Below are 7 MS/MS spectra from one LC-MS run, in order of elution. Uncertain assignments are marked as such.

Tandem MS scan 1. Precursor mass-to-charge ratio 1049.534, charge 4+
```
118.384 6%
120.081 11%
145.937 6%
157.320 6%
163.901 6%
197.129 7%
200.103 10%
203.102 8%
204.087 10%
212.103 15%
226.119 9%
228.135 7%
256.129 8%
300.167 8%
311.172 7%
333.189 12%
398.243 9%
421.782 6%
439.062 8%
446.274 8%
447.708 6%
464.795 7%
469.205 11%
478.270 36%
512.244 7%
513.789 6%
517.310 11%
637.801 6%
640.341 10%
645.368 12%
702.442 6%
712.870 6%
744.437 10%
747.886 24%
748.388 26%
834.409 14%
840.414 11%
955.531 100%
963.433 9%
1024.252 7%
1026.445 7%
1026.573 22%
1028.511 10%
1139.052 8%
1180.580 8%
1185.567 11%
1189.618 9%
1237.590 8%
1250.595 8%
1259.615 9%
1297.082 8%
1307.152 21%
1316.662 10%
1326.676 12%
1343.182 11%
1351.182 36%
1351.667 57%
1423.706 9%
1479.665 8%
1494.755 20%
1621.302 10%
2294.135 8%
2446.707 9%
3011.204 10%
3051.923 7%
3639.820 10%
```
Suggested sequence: TPNISIDKHLYVFDFNTHTWSIAPAN[Deamidated]GQAPNVQALGTR (prob. 0.55); else other (prob. 0.45)
Fragment annotation:
- 120.081: imm F
- 200.103: int QA
- 212.103: int PN
- 228.135: int NI
- 311.172: int PNV
- 333.189: y3
- 446.274: y4
- 469.205: int PAN[Deamidated]GQ
- 478.270: y9(2+)
- 513.789: y10(2+)
- 517.310: y5
- 645.368: y6
- 744.437: y7
- 747.886: y15(2+)
- 748.388: y15(2+) M+1
- 955.531: y9
- 1026.573: y10
- 1307.152: b22-NH3(2+)
- 1326.676: y13
- 1351.182: b23(2+)
- 1494.755: y15

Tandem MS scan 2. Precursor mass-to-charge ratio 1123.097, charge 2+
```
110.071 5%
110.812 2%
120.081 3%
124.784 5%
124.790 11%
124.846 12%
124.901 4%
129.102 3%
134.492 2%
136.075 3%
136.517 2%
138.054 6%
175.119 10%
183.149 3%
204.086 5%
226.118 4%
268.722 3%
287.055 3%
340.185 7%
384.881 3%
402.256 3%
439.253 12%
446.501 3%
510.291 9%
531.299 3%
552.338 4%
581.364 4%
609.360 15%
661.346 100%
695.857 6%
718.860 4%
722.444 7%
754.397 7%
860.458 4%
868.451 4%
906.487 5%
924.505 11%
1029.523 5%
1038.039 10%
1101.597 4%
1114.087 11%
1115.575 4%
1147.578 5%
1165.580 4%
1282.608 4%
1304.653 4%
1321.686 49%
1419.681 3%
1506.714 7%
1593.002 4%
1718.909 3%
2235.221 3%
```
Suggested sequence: GLPLEVISN[Deamidated]GYQISLEEARR (prob. 0.99)
Formula: C98H161N27O33
Fragment annotation:
- 136.075: imm Y
- 175.119: y1
- 340.185: int PLE
- 402.256: y3
- 439.253: int PLEV
- 510.291: b5
- 531.299: y4
- 552.338: int PLEVI
- 581.364: a6
- 609.360: b6
- 661.346: y11(2+)
- 718.860: y12(2+)
- 722.444: b7
- 860.458: y7
- 868.451: y15(2+)
- 906.487: b9-H2O
- 924.505: b9
- 1029.523: y18-NH3(2+)
- 1038.039: y18(2+)
- 1101.597: y9
- 1114.087: parent-H2O(2+)
- 1304.653: y11-NH3
- 1321.686: y11
- 1419.681: y12-NH3
- 1506.714: y13-NH3

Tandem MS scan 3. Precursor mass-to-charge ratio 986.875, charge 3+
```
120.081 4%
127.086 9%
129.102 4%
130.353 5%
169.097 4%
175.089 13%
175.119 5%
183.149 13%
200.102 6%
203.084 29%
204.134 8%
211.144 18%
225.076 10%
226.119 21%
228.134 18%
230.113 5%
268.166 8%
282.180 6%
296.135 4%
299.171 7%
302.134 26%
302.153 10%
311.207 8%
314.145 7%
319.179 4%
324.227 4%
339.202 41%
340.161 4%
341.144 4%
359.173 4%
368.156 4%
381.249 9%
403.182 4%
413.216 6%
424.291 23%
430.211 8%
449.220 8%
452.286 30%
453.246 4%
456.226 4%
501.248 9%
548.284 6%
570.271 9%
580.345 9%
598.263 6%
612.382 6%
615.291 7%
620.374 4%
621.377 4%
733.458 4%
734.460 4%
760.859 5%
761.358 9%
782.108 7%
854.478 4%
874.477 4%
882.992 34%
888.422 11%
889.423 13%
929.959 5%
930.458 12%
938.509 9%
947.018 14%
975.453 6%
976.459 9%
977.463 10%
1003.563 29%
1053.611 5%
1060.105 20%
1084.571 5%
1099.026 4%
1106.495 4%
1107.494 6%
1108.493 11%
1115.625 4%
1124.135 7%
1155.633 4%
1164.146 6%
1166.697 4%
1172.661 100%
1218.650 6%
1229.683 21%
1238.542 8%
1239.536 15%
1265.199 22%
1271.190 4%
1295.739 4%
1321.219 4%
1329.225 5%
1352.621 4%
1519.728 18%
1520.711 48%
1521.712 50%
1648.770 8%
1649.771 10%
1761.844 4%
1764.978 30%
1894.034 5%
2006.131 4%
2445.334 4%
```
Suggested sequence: AMVQANPQILQPMLQELGK[Methyl]QNPQLVR (prob. 0.85); else other (prob. 0.15)
Formula: C129H220N38O37S2
Fragment annotation:
- 175.089: a2
- 175.119: y1
- 203.084: b2
- 299.171: int VQA
- 302.153: b3
- 314.145: int QAN
- 339.202: int PQI
- 340.161: int NPQ
- 359.173: int MVQ
- 413.216: int VQAN
- 430.211: b4
- 452.286: int PQIL
- 453.246: int NPQI
- 501.248: b5
- 580.345: int PQILQ
- 598.263: b6-NH3
- 612.382: y5
- 615.291: b6
- 854.478: y7
- 874.477: y15-NH3(2+)
- 882.992: y15(2+)
- 938.509: y16-NH3(2+)
- 947.018: y16(2+)
- 1003.563: y17(2+)
- 1053.611: y9
- 1060.105: y18(2+)
- 1115.625: y19-NH3(2+)
- 1124.135: y19(2+)
- 1164.146: y20-NH3(2+)
- 1166.697: y10
- 1172.661: y20(2+)
- 1229.683: y21(2+)
- 1265.199: y22(2+)
- 1295.739: y11
- 1329.225: y23(2+)
- 1764.978: y15
- 2006.131: y17

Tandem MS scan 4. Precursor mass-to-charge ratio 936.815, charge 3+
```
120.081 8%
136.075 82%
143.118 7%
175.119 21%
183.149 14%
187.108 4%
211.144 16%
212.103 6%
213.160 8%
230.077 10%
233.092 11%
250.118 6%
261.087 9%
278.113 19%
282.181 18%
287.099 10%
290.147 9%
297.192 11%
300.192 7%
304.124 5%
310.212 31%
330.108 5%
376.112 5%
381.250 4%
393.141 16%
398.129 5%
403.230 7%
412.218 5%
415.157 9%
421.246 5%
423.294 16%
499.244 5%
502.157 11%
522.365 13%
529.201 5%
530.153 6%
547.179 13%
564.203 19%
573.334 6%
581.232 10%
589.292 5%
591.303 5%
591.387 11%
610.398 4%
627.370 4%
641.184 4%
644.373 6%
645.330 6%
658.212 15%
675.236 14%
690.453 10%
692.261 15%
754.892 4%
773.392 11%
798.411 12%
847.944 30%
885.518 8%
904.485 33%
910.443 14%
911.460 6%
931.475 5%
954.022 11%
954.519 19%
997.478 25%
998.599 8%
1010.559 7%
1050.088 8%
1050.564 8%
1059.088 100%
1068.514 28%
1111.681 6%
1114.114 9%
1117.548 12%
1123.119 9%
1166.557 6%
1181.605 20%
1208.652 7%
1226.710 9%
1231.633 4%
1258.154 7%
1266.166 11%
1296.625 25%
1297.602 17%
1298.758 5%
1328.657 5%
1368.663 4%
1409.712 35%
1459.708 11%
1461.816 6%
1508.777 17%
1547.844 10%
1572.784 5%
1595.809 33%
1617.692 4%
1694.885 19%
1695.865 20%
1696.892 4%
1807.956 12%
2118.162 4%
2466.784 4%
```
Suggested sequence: YNDGNQPLVIVSVLDLASHQNQLDR (prob. 0.99)
Formula: C121H194N36O41
Fragment annotation:
- 136.075: imm Y
- 175.119: y1
- 183.149: int PL-CO
- 187.108: int VS
- 211.144: int PL
- 213.160: int LV
- 230.077: int ND
- 250.118: a2
- 261.087: b2-NH3
- 278.113: b2
- 282.181: int IVS-H2O
- 287.099: int NDG
- 290.147: y2
- 300.192: int IVS
- 310.212: int PLV
- 376.112: b3-NH3
- 393.141: b3
- 403.230: y3
- 415.157: int DGNQ
- 423.294: int PLVI
- 499.244: y8(2+)
- 522.365: int PLVIV
- 547.179: b5-NH3
- 564.203: b5
- 591.303: y10(2+)
- 645.330: y5
- 675.236: b6-NH3
- 692.261: b6
- 754.892: y13(2+)
- 773.392: y6
- 798.411: y14(2+)
- 847.944: y15(2+)
- 904.485: y16(2+)
- 910.443: y7
- 954.022: y17(2+)
- 954.519: y17(2+) M+1
- 997.478: y8
- 1010.559: y18(2+)
- 1050.088: y19-H2O(2+)
- 1050.564: y19-NH3(2+)
- 1059.088: y19(2+)
- 1068.514: y9
- 1114.114: y20-H2O(2+)
- 1123.119: y20(2+)
- 1181.605: y10
- 1208.652: y22(2+)
- 1266.166: y23(2+)
- 1296.625: y11
- 1409.712: y12
- 1508.777: y13
- 1595.809: y14
- 1694.885: y15
- 1807.956: y16

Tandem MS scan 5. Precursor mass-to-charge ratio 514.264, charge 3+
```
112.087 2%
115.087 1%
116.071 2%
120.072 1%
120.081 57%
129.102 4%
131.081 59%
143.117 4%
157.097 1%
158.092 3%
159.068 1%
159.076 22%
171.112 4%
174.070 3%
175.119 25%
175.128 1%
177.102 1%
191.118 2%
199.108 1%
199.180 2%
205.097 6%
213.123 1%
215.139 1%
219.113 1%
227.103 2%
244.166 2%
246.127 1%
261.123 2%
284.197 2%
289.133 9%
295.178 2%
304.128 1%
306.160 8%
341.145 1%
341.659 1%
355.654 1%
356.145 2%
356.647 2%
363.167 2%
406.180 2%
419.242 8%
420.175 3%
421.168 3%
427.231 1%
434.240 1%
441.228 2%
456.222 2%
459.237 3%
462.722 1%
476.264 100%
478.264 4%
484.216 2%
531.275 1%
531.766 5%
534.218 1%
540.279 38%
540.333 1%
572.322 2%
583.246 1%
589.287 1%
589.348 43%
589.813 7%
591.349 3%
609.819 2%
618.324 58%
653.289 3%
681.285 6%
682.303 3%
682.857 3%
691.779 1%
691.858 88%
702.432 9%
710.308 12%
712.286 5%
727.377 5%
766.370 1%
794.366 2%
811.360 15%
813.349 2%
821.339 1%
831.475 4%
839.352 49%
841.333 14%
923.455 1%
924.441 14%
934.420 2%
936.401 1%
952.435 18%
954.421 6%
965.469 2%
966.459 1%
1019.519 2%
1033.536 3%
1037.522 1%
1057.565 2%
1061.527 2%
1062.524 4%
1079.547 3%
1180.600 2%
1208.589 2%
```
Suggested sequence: SAFGVPEEIIGLMR plus a sodium ion in place of a proton (+21.982 Da), site not determined (prob. 0.90)
Fragment annotation:
- 112.087: imm R-NH3
- 120.081: imm F
- 129.102: int GV-CO
- 131.081: a2
- 143.117: int IG-CO
- 157.097: int GV
- 158.092: y1-NH3
- 159.076: b2
- 171.112: int IG
- 175.119: y1
- 177.102: int FG-CO
- 191.118: int AF-CO
- 205.097: int FG
- 219.113: int AF
- 284.197: int IIG
- 289.133: y2-NH3
- 295.178: y5(2+)
- 306.160: y2
- 363.167: b4
- 419.242: y3
- 459.237: y4-NH3
- 476.264: y4
- 531.275: y9-H2O(2+)
- 531.766: y9-NH3(2+)
- 540.279: y9(2+)
- 572.322: y5-NH3
- 589.348: y5
- 589.813: y10(2+)
- 618.324: y11(2+)
- 682.857: y12-H2O(2+)
- 691.858: y12(2+)
- 702.432: y6
- 710.308: b7
- 727.377: y13(2+)
- 811.360: a8
- 821.339: b8-H2O
- 831.475: y7
- 839.352: b8
- 924.441: a9
- 934.420: b9-H2O
- 952.435: b9
- 965.469: y8-NH3
- 1062.524: y9-NH3
- 1079.547: y9

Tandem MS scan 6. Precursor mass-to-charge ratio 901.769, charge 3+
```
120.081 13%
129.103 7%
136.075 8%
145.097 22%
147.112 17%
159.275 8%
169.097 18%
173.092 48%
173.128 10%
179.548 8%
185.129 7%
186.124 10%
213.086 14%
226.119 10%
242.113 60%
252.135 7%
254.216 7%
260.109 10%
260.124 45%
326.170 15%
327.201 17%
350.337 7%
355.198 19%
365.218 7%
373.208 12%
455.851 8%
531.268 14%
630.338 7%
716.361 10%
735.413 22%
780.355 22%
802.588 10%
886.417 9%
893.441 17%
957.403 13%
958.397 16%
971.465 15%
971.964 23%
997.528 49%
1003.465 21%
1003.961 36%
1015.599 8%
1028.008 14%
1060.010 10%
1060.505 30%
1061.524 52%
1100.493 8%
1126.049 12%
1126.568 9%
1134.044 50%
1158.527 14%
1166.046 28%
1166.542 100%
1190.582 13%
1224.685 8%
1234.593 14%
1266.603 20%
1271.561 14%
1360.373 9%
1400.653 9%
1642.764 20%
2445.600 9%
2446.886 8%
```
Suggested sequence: TASLPDLPYAYDALEPAISEEIM[Oxidation]R, carrying a sodium ion in place of a proton (+21.982 Da) at an undetermined site (prob. 0.40); else other (prob. 0.60)
Fragment annotation:
- 136.075: imm Y
- 145.097: a2
- 173.092: b2
- 242.113: b3-H2O
- 260.124: b3
- 326.170: int LPD
- 355.198: b4-H2O
- 373.208: b4
- 531.268: y9(2+)
- 716.361: y6-CH4SO
- 780.355: y6
- 893.441: y7
- 971.465: y17-CH4SO(2+)
- 971.964: y17-CH4SO(2+) M+1
- 997.528: y9-CH4SO
- 1003.465: y17(2+)
- 1003.961: y17(2+) M+1
- 1028.008: y18-CH4SO(2+)
- 1060.010: y18(2+)
- 1061.524: y9
- 1126.568: y10-CH4SO
- 1134.044: y20-CH4SO(2+)
- 1166.046: y20(2+)
- 1190.582: y10
- 1642.764: b15

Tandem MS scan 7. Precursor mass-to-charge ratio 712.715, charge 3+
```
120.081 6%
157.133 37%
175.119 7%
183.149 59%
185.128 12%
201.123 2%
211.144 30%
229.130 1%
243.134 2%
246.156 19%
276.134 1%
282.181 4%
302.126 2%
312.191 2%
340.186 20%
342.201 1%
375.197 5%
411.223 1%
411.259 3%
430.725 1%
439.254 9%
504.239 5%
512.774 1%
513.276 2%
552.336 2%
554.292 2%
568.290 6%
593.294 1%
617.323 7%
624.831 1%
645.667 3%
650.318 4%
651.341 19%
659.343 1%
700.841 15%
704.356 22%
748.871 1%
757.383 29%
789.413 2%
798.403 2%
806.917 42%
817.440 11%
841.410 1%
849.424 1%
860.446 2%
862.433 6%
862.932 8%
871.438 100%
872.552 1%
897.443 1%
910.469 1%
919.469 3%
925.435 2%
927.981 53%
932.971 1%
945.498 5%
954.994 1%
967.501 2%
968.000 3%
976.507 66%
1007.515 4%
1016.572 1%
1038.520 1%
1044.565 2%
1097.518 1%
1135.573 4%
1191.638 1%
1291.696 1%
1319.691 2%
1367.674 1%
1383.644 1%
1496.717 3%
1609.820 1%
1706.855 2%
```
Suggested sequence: no peptide assigned

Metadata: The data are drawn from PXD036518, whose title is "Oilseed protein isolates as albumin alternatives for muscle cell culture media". Sample conditions: organism: Brassica napus; material: rapeseed protein isolate; extract: alkaline extraction, acid precipitation, soluble at pH 7.2, ultrafiltration 3 kDa. The protease here was trypsin. Instrument = Orbitrap Exploris 480; fragmentation = HCD.